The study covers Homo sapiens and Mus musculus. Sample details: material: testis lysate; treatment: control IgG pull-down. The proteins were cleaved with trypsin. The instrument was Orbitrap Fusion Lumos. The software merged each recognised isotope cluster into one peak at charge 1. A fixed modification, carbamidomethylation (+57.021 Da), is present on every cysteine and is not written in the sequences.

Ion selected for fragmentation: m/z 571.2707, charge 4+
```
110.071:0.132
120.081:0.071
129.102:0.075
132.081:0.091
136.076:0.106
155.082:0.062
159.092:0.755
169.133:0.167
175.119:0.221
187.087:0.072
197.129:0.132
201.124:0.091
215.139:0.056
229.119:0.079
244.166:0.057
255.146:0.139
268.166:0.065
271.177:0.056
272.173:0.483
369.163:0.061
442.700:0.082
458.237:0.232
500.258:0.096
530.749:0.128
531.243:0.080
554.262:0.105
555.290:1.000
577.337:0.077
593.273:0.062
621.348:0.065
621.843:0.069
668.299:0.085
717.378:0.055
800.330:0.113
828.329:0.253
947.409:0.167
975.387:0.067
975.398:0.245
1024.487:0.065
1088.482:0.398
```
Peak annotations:
175.119: y1 +R
272.173: y2 +P
458.237: y4 +GE
555.290: y5 +P
531.243: b4
668.299: b5 +H
828.329: b6 +C
975.398: b7 +F
1088.482: b8 +L
593.273: b9 2+ +P
255.146: y2-NH3
1024.487: b8-CH4SO
947.409: a7
155.082: PG internal
169.133: PV-CO internal
197.129: PV internal
268.166: PVA internal
110.071: immonium H
120.081: immonium F
159.092: immonium W
Possible peptides:
  M[Oxidation]HFVHCFLPVAEGWPGEPR	98%
Molecular formula: C105H148N28O26S2
Bonds covered: 10 of 18
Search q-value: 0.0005
Protein: Unconventional myosin-XVIIIa (Myo18a, Q9JMH9)
Taxon: Mus musculus
Stretches of unproven order: M1-V4, V10-W14, G16-E17